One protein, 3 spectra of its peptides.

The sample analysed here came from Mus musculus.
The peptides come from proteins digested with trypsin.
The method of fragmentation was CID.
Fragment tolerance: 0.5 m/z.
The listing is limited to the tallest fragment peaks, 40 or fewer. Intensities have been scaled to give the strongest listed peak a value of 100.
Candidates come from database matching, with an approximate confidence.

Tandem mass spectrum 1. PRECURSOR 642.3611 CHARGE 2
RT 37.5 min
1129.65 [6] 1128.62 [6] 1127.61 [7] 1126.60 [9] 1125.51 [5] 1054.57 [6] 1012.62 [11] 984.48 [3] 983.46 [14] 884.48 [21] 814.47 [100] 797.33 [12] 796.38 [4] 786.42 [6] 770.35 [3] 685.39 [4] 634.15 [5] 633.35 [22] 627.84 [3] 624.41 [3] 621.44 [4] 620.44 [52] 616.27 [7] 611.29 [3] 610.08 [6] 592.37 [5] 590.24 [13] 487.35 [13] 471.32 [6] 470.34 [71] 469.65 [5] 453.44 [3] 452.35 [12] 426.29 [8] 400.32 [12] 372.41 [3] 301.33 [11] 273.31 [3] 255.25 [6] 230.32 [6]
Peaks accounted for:
- 255.25: y2-NH3
- 273.31: a1
- 301.33: b1
- 372.41: a2
- 400.32: b2
- 452.35: y4-H2O
- 453.44: y4-H2O M+1
- 470.34: y4
- 471.32: y4 M+1
- 487.35: b3
- 633.35: parent-H2O 2+
- 685.39: b5
- 786.42: a6
- 796.38: b6-H2O
- 797.33: y7
- 814.47: b6
- 884.48: y8
- 983.46: y9
- 984.48: y9 M+1
- 1012.62: b8
Assignment: (tmt)-AVSPTEPTPR, 99%

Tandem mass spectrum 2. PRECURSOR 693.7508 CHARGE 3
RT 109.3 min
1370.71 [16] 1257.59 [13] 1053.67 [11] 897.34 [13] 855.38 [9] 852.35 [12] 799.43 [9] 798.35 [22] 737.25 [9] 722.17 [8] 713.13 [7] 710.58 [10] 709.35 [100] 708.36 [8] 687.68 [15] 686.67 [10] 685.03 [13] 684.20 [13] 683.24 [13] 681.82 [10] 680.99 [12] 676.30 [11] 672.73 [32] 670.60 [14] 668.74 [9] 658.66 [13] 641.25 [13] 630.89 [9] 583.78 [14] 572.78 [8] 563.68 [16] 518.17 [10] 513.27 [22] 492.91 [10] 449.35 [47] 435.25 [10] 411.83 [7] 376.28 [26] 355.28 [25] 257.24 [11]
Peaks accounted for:
- 257.24: y2 2+
- 355.28: y4 2+
- 376.28: y1
- 411.83: y5 2+
- 449.35: b6 2+
- 492.91: b7 2+
- 513.27: y2
- 563.68: b8-H2O 2+
- 572.78: b8 2+
- 641.25: y9 2+
- 683.24: b4
- 687.68: parent-H2O 3+
- 709.35: y4
- 798.35: b5
- 799.43: b5 M+1
- 852.35: b13 2+
- 897.34: b6
- 1257.59: b9
- 1370.71: b10
Assignment: (tmt)-VIIQDVSC(cam)LLPVHK(tmt), 99%

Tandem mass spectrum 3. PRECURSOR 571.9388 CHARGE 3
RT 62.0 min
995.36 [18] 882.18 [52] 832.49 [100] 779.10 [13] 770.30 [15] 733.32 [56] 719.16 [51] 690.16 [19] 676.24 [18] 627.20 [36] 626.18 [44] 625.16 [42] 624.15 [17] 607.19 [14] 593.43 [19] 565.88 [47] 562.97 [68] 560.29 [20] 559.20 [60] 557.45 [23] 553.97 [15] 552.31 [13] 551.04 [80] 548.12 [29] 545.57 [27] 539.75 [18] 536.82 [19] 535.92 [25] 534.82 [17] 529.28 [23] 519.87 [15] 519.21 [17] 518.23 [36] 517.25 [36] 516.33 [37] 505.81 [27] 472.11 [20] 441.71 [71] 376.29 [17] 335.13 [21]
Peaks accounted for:
- 335.13: y2
- 441.71: y6 2+
- 472.11: y3
- 519.87: y8 2+
- 529.28: b3
- 559.20: y4
- 560.29: y4 M+1
- 565.88: parent-H2O 3+
- 593.43: y9 2+
- 676.24: b4
- 690.16: b10 2+
- 719.16: y5
- 733.32: b5
- 770.30: b11 2+
- 832.49: b6
- 882.18: y6
- 995.36: b7
Assignment: (tmt)-GIEFGVYC(cam)SHC(cam)R, 99%

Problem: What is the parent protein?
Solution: GATOR2 complex protein WDR59 (Wdr59, Q8C0M0).

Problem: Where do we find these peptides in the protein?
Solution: AVSPTEPTPR (562-571), VIIQDVSCLLPVHK (647-660), GIEFGVYCSHCR (913-924).

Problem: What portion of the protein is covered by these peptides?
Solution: 4% of the sequence (36 out of 992 residues).